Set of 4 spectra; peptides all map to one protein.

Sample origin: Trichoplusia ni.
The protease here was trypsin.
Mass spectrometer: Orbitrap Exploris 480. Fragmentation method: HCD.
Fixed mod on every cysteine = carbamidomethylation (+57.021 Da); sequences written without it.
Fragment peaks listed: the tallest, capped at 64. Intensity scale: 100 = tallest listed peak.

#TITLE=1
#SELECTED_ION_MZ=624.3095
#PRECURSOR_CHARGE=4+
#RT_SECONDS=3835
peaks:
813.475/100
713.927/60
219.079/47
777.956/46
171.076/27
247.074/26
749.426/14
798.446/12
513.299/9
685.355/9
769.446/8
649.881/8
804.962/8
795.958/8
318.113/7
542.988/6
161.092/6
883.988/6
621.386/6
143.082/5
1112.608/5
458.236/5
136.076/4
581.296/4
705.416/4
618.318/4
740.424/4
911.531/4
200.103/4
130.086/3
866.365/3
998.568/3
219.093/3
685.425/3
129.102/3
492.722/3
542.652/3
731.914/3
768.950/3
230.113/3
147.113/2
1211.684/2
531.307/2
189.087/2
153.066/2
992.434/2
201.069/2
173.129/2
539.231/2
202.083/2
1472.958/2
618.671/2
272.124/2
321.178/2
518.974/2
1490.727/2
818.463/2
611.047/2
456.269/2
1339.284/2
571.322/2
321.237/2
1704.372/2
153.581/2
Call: STTQSSREDYQVNSLLNIHSSK (confident)
Fragment ions:
ion	m/z
y1	147.11
y3	321.18
y3²⁺	161.09
y4	458.24
y5	571.32
y6	685.36
y7	798.45
y8	911.53
y8²⁺	456.27
y9	998.57
y10	1112.61
y11	1211.68
b2	189.09
b9	992.43
y1-H2O	129.10
y1-NH3	130.09
b2-H2O	171.08
b3-H2O	272.12
imm(Y)	136.08

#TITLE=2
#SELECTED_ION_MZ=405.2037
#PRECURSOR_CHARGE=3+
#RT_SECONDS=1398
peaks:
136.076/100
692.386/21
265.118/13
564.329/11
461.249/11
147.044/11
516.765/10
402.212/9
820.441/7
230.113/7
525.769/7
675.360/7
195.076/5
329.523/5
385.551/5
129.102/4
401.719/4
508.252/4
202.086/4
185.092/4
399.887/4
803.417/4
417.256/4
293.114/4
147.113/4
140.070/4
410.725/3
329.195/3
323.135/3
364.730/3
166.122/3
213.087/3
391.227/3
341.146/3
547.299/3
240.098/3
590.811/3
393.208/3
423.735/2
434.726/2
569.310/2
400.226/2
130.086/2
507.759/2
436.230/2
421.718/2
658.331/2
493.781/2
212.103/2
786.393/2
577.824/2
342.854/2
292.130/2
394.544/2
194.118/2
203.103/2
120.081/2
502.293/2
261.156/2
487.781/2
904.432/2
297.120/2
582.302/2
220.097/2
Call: YETQQFRNK (confident)
Fragment ions:
ion	m/z
y1	147.11
y2	261.16
y3	417.26
y4	564.33
y5	692.39
y6	820.44
y6²⁺	410.73
y7²⁺	461.25
y8²⁺	525.77
b2	293.11
y1-H2O	129.10
y1-NH3	130.09
y3-NH3	400.23
y4-NH3	547.30
y5-NH3	675.36
y6-NH3	803.42
y6-NH3²⁺	402.21
y8-H2O²⁺	516.77
a2	265.12
internal TQ-H2O	212.10
internal TQ	230.11
imm(F)	120.08
imm(Y)	136.08

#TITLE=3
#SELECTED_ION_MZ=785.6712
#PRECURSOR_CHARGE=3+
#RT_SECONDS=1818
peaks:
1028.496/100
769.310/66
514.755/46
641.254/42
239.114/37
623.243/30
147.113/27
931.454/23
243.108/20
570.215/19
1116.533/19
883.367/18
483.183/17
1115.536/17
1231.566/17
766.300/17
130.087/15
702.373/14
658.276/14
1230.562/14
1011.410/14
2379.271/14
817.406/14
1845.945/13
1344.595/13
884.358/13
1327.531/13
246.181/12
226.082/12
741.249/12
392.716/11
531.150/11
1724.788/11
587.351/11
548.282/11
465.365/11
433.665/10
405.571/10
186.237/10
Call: THEDSAQNQNDSPNDDNNLVK (confident)
Fragment ions:
ion	m/z
y1	147.11
y2	246.18
y5	587.35
y6	702.37
y7	817.41
y8	931.45
y9	1028.50
y9²⁺	514.76
y10	1115.54
y11	1230.56
y12	1344.60
b2	239.11
b4	483.18
b5	570.22
b6	641.25
b7	769.31
b8	883.37
b9	1011.41
b12	1327.53
y1-NH3	130.09
b6-H2O	623.24
b8-NH3²⁺	433.67
internal QN	243.11
y10 iso1	1116.53
y11 iso1	1231.57

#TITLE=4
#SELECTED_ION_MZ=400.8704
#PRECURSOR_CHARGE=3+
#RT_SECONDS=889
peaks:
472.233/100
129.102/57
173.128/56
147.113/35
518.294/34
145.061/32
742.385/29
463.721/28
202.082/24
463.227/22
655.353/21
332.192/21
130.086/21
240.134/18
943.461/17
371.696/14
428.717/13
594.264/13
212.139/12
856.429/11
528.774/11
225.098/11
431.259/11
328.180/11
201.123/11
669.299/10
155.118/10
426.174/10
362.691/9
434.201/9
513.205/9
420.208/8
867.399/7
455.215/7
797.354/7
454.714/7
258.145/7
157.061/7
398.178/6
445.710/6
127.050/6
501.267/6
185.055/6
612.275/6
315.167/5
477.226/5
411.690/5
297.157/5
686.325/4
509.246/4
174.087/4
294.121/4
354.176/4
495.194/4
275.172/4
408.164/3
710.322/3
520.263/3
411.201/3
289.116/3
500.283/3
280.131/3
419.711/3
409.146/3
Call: GSISNSHSVGQK (confident)
Fragment ions:
ion	m/z
y1	147.11
y2	275.17
y3	332.19
y4	431.26
y5	518.29
y6	655.35
y6²⁺	328.18
y7	742.39
y7²⁺	371.70
y8	856.43
y8²⁺	428.72
y9	943.46
y9²⁺	472.23
y10²⁺	528.77
b2	145.06
b3	258.15
b10²⁺	463.72
y1-H2O	129.10
y1-NH3	130.09
y3-NH3	315.17
y5-H2O	500.28
y5-NH3	501.27
y7-H2O²⁺	362.69
y8-H2O²⁺	419.71
y8-NH3²⁺	420.21
y9-H2O²⁺	463.23
y10-NH3²⁺	520.26
b2-H2O	127.05
b3-H2O	240.13
b10-H2O²⁺	454.71
internal SI-CO	173.13
internal SN-CO	174.09
internal SI	201.12
internal SN	202.08
internal SH	225.10
internal SNS	289.12
internal SHSV	411.20
internal SNSH	426.17
b10-H2O²⁺ iso1	455.22

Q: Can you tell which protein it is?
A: Uncharacterized protein LOC113501752 (LOC113501752, A0A7E5WDI8).